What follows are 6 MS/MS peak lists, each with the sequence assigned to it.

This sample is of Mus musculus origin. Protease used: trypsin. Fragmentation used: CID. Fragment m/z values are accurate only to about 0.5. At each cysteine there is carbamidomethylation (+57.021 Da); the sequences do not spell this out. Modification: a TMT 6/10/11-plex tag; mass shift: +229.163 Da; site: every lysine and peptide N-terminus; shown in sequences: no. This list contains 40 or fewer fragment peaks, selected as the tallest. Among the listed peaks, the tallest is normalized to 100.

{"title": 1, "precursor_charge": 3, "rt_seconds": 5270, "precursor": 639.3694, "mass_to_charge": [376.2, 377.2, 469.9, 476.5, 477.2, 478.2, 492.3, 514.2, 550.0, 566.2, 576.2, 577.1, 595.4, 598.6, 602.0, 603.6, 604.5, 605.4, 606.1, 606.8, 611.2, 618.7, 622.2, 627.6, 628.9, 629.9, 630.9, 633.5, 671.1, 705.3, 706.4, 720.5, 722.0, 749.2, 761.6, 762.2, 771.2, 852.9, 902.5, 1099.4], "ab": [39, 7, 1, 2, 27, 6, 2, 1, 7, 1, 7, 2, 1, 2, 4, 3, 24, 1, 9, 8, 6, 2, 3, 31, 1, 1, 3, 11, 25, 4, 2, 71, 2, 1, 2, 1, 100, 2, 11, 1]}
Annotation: 376.2 is y1, 477.2 is y2, 576.2 is y3, 705.3 is y4, 550.0 is b8^2, 606.1 is b9^2, 671.1 is b10^2, 720.5 is b11^2, 771.2 is b12^2, 633.5 is prec-H2O^3, 377.2 is y1+i, 478.2 is y2+i, 577.1 is y3+i, 706.4 is y4+i
Match: GVFPAYYAIEVTK
Confidence: fairly confident, 90%
Not ruled out: nothing close

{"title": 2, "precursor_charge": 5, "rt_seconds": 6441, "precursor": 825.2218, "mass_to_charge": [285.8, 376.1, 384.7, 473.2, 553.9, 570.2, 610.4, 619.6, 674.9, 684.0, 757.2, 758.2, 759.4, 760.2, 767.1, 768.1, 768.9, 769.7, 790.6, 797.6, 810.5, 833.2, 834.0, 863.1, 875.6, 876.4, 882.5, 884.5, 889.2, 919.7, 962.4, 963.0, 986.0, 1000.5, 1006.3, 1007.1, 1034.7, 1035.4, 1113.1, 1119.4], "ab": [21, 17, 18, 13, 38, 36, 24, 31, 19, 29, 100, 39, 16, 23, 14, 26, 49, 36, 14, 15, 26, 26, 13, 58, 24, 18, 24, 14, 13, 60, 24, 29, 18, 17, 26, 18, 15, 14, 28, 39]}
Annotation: 376.1 is y1, 473.2 is y2, 570.2 is y3, 285.8 is y3^2, 768.1 is y5, 384.7 is y5^2, 553.9 is y8^2, 684.0 is y10^2, 768.9 is y12^2, 757.2 is b5, 1035.4 is b16^2, 758.2 is b5+i
Match: AEEVVPPAMYQFSQYVCQQTGLEMPQLPTPPK
Confidence: fairly confident, 90%
Not ruled out: nothing close

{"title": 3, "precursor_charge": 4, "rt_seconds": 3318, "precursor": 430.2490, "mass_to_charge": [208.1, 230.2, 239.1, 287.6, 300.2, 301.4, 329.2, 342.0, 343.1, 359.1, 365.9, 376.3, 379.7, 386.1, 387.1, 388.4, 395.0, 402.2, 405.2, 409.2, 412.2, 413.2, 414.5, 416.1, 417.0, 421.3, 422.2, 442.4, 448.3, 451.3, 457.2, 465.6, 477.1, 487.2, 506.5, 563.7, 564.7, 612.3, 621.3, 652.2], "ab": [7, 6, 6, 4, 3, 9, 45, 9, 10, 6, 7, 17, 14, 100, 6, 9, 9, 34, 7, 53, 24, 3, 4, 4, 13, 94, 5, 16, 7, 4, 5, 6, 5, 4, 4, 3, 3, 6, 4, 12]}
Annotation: 376.3 is y1, 395.0 is y5^2, 451.3 is y6^2, 652.2 is y10^2, 487.2 is b3, 409.2 is b6^2, 442.4 is y6-H2O^2
Match: DAASNEIPTLTK
Confidence: confident, 99%
Not ruled out: nothing close

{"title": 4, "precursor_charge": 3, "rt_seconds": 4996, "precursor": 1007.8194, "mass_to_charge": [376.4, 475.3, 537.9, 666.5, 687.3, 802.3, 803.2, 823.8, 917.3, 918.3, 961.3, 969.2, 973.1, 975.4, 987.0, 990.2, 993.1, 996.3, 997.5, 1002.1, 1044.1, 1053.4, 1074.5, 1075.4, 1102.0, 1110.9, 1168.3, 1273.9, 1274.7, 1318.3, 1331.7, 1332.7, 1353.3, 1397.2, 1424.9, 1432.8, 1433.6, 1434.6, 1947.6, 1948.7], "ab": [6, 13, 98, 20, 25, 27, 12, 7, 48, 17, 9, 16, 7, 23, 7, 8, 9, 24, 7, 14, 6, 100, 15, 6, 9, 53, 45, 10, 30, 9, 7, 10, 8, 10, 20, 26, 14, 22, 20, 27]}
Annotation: 961.3 is y6, 1074.5 is y7, 537.9 is y7^2, 1331.7 is y10, 666.5 is y10^2, 823.8 is y12^2, 996.3 is y16^2, 1053.4 is y17^2, 1110.9 is y18^2, 1168.3 is y19^2, 1273.9 is y21^2, 1353.3 is y23^2, 475.3 is b3, 687.3 is b5, 802.3 is b6, 917.3 is b7, 1044.1 is y17-H2O^2, 1102.0 is y18-NH3^2 or y18-H2O^2, 1002.1 is prec-H2O^3, 803.2 is b6+i, 918.3 is b7+i, 1075.4 is y7+i
Match: SASPDDDLGSSNWEAADLGNEERK
Confidence: fairly confident, 90%
Not ruled out: nothing close

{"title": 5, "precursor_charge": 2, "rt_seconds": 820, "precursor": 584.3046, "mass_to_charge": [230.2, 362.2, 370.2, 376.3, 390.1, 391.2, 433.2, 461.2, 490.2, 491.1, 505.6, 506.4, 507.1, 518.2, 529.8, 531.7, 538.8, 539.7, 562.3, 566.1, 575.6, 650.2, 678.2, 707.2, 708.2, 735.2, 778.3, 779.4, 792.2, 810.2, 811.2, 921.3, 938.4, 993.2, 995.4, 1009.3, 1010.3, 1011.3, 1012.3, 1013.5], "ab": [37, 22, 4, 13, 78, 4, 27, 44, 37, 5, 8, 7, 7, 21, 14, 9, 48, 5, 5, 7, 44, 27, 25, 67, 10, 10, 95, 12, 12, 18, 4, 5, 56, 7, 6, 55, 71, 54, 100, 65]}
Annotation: 376.3 is y1, 433.2 is y2, 650.2 is y4, 707.2 is y5, 778.3 is y6, 390.1 is b1, 461.2 is b2, 518.2 is b3, 678.2 is b4, 735.2 is b5, 792.2 is b6, 362.2 is a1, 490.2 is y3 or a3, 575.6 is prec-H2O^2, 391.2 is b1+i, 708.2 is y5+i, 779.4 is y6+i
Match: CAGCGGK
Confidence: confident, 99%
Not ruled out: nothing close

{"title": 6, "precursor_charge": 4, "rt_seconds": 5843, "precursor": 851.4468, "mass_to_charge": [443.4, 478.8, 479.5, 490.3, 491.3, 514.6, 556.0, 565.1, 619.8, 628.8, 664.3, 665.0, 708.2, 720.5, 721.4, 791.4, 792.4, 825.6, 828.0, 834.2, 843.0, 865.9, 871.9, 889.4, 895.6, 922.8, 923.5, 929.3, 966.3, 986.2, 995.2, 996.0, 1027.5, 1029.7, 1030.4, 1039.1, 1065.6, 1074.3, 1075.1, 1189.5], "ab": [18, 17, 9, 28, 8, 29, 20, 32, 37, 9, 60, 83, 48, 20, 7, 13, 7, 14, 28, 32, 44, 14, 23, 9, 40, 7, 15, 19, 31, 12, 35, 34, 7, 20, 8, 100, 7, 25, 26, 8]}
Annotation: 490.3 is y2, 720.5 is y4, 791.4 is y5, 995.2 is y16^2, 1074.3 is y18^2, 443.4 is b7^2, 478.8 is b8^2, 1027.5 is b9, 514.6 is b9^2, 628.8 is b11^2, 986.2 is y16-H2O^2, 1029.7 is y17-H2O^2, 491.3 is y2+i, 721.4 is y4+i, 792.4 is y5+i
Match: APEASEAAATQASPTTQLSETQVLATENK
Confidence: fairly confident, 90%
Not ruled out: nothing close